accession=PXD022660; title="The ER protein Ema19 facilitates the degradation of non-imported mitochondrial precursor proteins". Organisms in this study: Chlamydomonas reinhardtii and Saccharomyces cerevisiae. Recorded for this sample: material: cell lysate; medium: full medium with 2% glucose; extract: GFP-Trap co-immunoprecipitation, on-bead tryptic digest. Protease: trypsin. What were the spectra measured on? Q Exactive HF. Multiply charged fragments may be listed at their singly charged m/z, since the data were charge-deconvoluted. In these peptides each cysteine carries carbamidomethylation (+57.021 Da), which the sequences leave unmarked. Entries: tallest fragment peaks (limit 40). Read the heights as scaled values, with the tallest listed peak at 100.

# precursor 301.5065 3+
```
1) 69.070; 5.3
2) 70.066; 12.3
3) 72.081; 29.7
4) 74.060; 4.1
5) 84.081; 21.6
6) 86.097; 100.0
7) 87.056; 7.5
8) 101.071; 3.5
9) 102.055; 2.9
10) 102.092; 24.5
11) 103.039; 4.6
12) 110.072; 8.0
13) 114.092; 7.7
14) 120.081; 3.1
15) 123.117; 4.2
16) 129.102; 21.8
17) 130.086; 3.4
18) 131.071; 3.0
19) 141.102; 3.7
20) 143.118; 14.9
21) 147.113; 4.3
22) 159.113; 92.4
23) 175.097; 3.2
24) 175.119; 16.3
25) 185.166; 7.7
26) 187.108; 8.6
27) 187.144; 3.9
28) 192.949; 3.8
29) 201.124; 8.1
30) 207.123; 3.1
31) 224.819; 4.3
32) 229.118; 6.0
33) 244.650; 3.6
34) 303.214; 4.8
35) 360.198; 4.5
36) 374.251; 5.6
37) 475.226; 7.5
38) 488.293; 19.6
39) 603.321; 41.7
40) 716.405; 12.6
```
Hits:
  SVIDNARK	firm
Theoretical neutral mass: 901.4981 Da
Mass error: -0.5 ppm
Matched intensity: 72%
Bond coverage: 6 of 7
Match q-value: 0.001
Protein: Pyruvate kinase 1 (CDC19, P00549)
Protein positions: 62-69
Organism: Saccharomyces cerevisiae
Neutral mass: 901.498 Da
Annotation:
72.081,V immonium
74.060,y1++
84.081,K-NH3 immonium
86.097,L/I immonium
87.056,N immonium
129.102,y1-H2O
130.086,y1-NH3
147.113,y1
159.113,a2
187.108,b2
201.124,internal-ID-CO
229.118,internal-ID
244.650,y4++
303.214,y2
374.251,y3
488.293,y4
603.321,y5
716.405,y6